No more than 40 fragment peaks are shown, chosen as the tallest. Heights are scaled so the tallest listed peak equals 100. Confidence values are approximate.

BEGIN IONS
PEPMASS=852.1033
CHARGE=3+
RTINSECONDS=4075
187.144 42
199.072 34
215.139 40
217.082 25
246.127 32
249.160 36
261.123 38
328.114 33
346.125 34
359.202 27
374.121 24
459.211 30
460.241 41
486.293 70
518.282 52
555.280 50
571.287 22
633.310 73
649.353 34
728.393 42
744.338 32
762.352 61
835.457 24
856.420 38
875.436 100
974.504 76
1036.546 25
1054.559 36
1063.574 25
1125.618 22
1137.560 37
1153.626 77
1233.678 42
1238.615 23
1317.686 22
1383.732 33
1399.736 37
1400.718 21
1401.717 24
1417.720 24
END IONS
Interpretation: DTELIRPQTVYTYVLEN(+0.98)EELK (98%)
Monoisotopic mass: 2553.2850 Da | Share of listed intensity explained: 59% | Cleavages seen: 13 of 20 | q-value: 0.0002 | Order not fixed by the main ion series: D1-T2, I5-R6, P7-T9, E18-K21
Peak assignments: 518.28 (y4), 633.31 (y5), 762.35 (y6), 875.44 (y7), 974.50 (y8), 1137.56 (y9), 1238.62 (y10), 217.08 (b2), 346.13 (b3), 459.21 (b4), 728.39 (b6), 1054.56 (b9), 1153.63 (b10), 1417.72 (b12), 744.34 (y6-H2O), 856.42 (y14-H2O++), 199.07 (b2-H2O), 328.11 (b3-H2O), 1036.55 (b9-H2O), 1400.72 (b12-NH3), 374.12 (EN(+0.98)E internal), 1401.72 (b12-NH3 M+1)

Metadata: Digestion was done with trypsin. Fragmentation: HCD.